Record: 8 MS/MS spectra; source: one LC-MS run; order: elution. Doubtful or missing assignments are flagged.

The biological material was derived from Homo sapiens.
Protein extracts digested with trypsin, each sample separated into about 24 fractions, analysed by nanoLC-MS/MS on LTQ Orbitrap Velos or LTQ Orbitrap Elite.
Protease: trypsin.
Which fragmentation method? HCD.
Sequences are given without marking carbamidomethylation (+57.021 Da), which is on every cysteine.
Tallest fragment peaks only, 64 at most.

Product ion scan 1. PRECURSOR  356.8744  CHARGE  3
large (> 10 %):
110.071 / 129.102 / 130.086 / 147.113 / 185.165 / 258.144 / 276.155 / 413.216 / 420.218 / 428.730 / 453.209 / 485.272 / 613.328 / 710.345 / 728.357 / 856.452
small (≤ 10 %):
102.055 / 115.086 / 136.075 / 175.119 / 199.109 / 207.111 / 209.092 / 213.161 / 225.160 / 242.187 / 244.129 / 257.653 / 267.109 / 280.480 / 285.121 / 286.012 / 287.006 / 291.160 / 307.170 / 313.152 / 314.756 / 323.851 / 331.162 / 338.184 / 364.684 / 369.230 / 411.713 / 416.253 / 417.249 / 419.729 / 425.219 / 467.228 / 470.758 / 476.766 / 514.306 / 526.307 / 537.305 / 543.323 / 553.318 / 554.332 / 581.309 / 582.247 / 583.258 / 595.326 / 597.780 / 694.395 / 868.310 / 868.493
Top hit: VLKDSLHEK - near certain
Chemical formula: C47H81N13O15
Monoisotopic mass: 1067.5975 Da
Intensity explained: 84%
Peak annotations:
102.06,E immonium
110.07,H immonium
129.10,y1-H2O
130.09,y1-NH3
147.11,y1
185.17,a2
207.11,y3²⁺
213.16,b2
242.19,LK internal
244.13,KD internal
258.14,y2-H2O
267.11,HE internal
276.16,y2
307.17,y5²⁺
313.15,KDS-H2O internal
323.85,y8³⁺
331.16,KDS internal
338.18,SLH internal
364.68,y6²⁺
413.22,y3
419.73,y7-H2O²⁺
420.22,y7-NH3²⁺
428.73,y7²⁺
453.21,DSLH internal
467.23,SLHE internal
476.77,y8-NH3²⁺
485.27,y8²⁺
526.31,y4
595.33,y5-H2O
613.33,y5
710.35,y6-H2O
728.36,y6
856.45,y7

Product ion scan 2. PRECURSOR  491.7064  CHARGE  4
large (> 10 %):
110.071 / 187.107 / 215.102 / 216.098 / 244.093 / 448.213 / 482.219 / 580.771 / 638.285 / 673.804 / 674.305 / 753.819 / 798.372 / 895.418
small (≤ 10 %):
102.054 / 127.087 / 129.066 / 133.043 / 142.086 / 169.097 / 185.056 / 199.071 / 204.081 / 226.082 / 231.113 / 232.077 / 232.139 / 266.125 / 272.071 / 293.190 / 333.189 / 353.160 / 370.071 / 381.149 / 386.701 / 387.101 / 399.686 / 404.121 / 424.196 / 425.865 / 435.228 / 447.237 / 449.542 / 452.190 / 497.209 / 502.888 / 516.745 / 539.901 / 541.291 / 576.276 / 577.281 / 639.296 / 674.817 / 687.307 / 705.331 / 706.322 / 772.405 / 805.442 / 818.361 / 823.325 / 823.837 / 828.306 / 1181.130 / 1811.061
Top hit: DVNECADGAHPPCHASAR - near certain
Chemical formula: C77H118N28O29S2
Monoisotopic mass: 1962.8061 Da
Intensity explained: 72%
Peak annotations:
102.05,E immonium
110.07,H immonium
129.07,GA internal
133.04,C(cam) immonium
187.11,a2
204.08,CA-CO internal
215.10,b2
216.10,NE-CO internal
226.08,NE-H2O internal
232.08,CA internal
244.09,NE internal
266.13,GAH internal
333.19,y3
381.15,DGAH internal
399.69,y7²⁺
404.12,NEC internal
425.87,y12³⁺
448.21,y8²⁺
449.54,y13³⁺
502.89,y14³⁺
516.75,y9²⁺
541.29,y5
580.77,y11²⁺
638.29,y12²⁺
673.80,y13²⁺
674.31,y13²⁺ 13C
753.82,y14²⁺
798.37,y7
895.42,y8

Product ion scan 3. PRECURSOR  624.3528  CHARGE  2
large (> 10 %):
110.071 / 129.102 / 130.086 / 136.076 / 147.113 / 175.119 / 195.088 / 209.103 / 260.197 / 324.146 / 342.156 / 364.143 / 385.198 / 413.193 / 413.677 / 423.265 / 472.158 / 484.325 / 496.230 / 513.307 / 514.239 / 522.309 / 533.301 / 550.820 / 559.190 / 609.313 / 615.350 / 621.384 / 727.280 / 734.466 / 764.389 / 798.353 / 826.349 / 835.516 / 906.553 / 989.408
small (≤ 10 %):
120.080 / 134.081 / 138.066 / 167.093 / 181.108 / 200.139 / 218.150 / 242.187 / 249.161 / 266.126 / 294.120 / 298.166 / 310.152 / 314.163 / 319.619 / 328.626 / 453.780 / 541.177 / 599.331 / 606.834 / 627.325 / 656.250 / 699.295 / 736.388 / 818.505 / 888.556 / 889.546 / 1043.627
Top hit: FGHATIHPLVR - near certain
Chemical formula: C58H90N18O13
Monoisotopic mass: 1246.6935 Da
Intensity explained: 63%
Peak annotations:
110.07,H immonium
120.08,F immonium
167.09,GH-CO internal
175.12,y1
181.11,HA-CO internal
195.09,GH internal
209.10,HA internal
266.13,GHA internal
310.15,HAT internal
314.16,b6²⁺
324.15,b3-H2O
342.16,b3
385.20,a4
413.19,b4
453.78,y8²⁺
484.33,y4
496.23,b5-H2O
513.31,y9-H2O²⁺
514.24,b5
522.31,y9²⁺
550.82,y10²⁺
599.33,a6
609.31,b6-H2O
615.35,prec-H2O²⁺
621.38,y5
627.33,b6
734.47,y6
736.39,a7
764.39,b7
835.52,y7
906.55,y8

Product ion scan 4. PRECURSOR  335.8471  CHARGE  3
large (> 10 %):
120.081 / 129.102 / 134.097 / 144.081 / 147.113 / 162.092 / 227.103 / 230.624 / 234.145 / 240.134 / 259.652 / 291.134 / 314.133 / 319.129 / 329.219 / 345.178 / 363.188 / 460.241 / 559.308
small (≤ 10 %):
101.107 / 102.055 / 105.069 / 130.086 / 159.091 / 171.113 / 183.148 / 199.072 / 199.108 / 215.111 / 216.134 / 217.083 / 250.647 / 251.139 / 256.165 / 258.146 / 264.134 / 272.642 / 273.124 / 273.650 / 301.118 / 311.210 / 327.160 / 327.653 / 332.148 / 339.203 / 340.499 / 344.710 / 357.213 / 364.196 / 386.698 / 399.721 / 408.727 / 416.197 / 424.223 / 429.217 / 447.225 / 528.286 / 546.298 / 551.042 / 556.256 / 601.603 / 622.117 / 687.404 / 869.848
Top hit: [Acetyl]-FEKVPESK - near certain
Chemical formula: C46H72N10O15
Monoisotopic mass: 1004.5179 Da
Intensity explained: 77%
Peak annotations:
101.11,K immonium
102.06,E immonium
120.08,F immonium
129.10,y1-H2O
130.09,y1-NH3
147.11,y1
162.09,a1
199.07,ES-H2O internal
199.11,PE-CO internal
215.11,b3-H2O²⁺
216.13,y2-H2O
217.08,ES internal
227.10,PE internal
230.62,y4²⁺
234.15,y2
240.13,EK-H2O internal
258.15,EK internal
273.65,b4²⁺
291.13,a2
301.12,b2-H2O
314.13,PES internal
319.13,b2
339.20,EKV-H2O internal
345.18,y3-H2O
357.21,EKV internal
363.19,y3
386.70,b6²⁺
399.72,y7-H2O²⁺
408.73,y7²⁺
429.22,b3-H2O
447.23,b3
460.24,y4
528.29,b4-H2O
546.30,b4
559.31,y5
687.40,y6

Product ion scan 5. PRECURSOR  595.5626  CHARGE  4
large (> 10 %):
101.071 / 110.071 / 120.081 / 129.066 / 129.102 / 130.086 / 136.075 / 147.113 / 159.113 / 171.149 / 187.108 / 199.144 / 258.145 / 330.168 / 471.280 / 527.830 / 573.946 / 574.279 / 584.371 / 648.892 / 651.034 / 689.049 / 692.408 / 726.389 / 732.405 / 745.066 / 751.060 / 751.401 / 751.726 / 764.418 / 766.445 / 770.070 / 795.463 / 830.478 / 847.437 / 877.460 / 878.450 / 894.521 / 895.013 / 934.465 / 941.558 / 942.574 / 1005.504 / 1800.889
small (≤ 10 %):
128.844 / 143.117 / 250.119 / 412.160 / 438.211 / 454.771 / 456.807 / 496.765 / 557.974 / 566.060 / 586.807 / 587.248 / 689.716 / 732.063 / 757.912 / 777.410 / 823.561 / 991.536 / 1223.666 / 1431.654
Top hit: AGGENYKEFSELLPN[Deamidated]RQGLKK - toss-up or AGGENYKEFSELLPNRQ[Deamidated]GLKK - toss-up
Too few site-determining ions to place the modification firmly.
Peak annotations, taking the likeliest candidate:
101.07,a2
120.08,F immonium
129.07,b2
129.10,y1-H2O
130.09,y1-NH3
136.08,Y immonium
147.11,y1
330.17,SEL internal
471.28,y8²⁺
527.83,y9²⁺
584.37,y10²⁺
648.89,y11²⁺
651.03,y16³⁺
689.05,y17³⁺
692.41,y12²⁺
732.06,y18³⁺
745.07,b20³⁺
751.06,y19³⁺
751.40,y19³⁺ 13C
770.07,y20³⁺
830.48,y14²⁺
894.52,y15²⁺
941.56,y8

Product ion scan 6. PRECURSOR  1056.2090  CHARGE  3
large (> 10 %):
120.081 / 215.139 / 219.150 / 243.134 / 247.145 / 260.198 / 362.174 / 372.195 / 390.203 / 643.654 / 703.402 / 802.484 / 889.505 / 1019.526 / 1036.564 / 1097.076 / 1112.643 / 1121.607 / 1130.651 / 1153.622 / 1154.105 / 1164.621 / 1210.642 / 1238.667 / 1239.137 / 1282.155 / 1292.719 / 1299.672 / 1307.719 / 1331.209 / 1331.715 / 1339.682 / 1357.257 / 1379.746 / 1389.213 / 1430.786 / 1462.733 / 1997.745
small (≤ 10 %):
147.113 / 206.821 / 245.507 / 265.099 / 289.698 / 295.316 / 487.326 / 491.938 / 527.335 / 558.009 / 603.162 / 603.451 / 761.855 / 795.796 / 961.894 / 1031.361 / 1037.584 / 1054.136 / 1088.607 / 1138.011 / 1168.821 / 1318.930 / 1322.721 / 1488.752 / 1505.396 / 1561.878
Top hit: ELFVDSGLLRPM[Oxidation]VEGQSQQFSVSENLLK - very likely
Chemical formula: C139H224N36O46S
Monoisotopic mass: 3165.6016 Da
Intensity explained: 62%
Peak annotations:
120.08,F immonium
147.11,y1
215.14,a2
219.15,FV-CO internal
243.13,b2
247.15,FV internal
260.20,y2
362.17,FVD internal
372.20,b3-H2O
390.20,b3
487.33,y4
703.40,y6
889.51,y8
1019.53,y9-NH3
1036.56,y9
1164.62,y10
1210.64,b11-NH3
1238.67,y22²⁺
1282.16,y23²⁺
1339.68,y24²⁺
1389.21,y25²⁺
1462.73,y26²⁺

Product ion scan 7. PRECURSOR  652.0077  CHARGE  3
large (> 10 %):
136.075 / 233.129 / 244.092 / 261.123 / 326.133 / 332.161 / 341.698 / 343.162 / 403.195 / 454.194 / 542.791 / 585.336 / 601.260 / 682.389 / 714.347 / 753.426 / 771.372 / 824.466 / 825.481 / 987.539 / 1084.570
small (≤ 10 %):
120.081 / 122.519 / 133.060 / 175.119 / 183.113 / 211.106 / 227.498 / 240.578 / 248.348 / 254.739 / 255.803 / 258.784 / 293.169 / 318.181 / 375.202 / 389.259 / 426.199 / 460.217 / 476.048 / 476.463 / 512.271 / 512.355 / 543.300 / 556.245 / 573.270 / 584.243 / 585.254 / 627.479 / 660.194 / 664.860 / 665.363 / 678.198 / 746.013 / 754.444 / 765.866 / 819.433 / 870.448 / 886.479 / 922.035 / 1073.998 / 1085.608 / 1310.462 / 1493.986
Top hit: [Gln->pyro-Glu]-QVDQFLGVPYAAPPLAER - near certain
Chemical formula: C91H136N22O26
Monoisotopic mass: 1952.9996 Da
Intensity explained: 81%
Peak annotations:
120.08,F immonium
136.08,Y immonium
175.12,y1
183.11,a2
211.11,b2
233.13,PY-CO internal
244.09,DQ internal
261.12,PY internal
293.17,y5²⁺
318.18,FLG internal
326.13,b3
332.16,PYA internal
341.70,y6²⁺
343.16,VDQ internal
375.20,y3
403.20,PYAA internal
426.20,a4
454.19,b4
542.79,y10²⁺
573.27,a5
584.24,b5-NH3
585.34,y5
601.26,b5
665.36,y6-NH3
682.39,y6
714.35,b6
753.43,y7
771.37,b7
824.47,y8
870.45,b8
987.54,y9
1084.57,y10

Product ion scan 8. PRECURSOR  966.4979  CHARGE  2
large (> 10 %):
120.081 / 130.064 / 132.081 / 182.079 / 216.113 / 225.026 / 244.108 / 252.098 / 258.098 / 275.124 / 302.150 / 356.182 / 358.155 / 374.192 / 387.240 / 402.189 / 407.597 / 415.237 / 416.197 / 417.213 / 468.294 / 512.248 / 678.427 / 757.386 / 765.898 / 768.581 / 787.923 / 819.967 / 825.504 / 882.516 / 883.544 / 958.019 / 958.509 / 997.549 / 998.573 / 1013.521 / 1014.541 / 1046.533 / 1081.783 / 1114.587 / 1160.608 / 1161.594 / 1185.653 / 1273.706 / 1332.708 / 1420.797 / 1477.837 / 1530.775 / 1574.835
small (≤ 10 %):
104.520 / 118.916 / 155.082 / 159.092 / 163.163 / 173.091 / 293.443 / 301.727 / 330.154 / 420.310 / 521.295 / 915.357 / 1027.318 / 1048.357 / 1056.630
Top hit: GWNPGFLYN[Deamidated]GFPLPPVR - near certain
Chemical formula: C95H130N22O22
Monoisotopic mass: 1930.9730 Da
Intensity explained: 47%
Peak annotations:
120.08,F immonium
155.08,PG internal
159.09,W immonium
216.11,a2
244.11,b2
302.15,PGF internal
330.15,a3
358.16,b3
415.24,PGFL internal
468.29,y4
678.43,y6
787.92,y14²⁺
825.50,y7
882.52,y8
997.55,y9
1160.61,y10
1273.71,y11
1574.84,y14